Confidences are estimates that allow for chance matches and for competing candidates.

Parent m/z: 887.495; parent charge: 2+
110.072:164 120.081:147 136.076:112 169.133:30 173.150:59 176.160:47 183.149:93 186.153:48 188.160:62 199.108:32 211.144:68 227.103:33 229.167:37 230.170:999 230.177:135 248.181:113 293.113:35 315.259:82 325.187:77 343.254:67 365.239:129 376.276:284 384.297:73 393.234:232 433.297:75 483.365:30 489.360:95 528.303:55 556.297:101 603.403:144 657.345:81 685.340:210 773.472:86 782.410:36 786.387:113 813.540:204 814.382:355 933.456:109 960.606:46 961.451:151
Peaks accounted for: 120.081 imm F | 136.076 imm Y | 183.149 int(PI-CO) | 211.144 int(PI) | 230.170 intact tag | 293.113 int(YE) | 325.187 int(PIN) | 365.239 a1 | 376.276 y1 | 393.234 b1 | 489.360 y2 | 528.303 a2 | 556.297 b2 | 603.403 y3 | 657.345 a3 | 685.340 b3 | 786.387 a4 | 813.540 y5 | 814.382 b4 | 933.456 a5 | 960.606 y6 | 961.451 b5
Putative IDs:
  [TMT6plex]-YYEEFPINLK[TMT6plex] - 99%
Elemental formula: C80[13C]8H130N14[15N]2O22
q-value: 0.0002
Source protein: N-acetylgalactosamine-6-sulfatase (GALNS, P34059)
Taxon: Homo sapiens
Order taken from the database: P6-I7

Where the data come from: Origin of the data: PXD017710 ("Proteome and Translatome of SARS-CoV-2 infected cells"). The sample under study is from Homo sapiens. Proteins were digested with trypsin. The mass spectrometer used was Q Exactive HF, with HCD as the fragmentation method.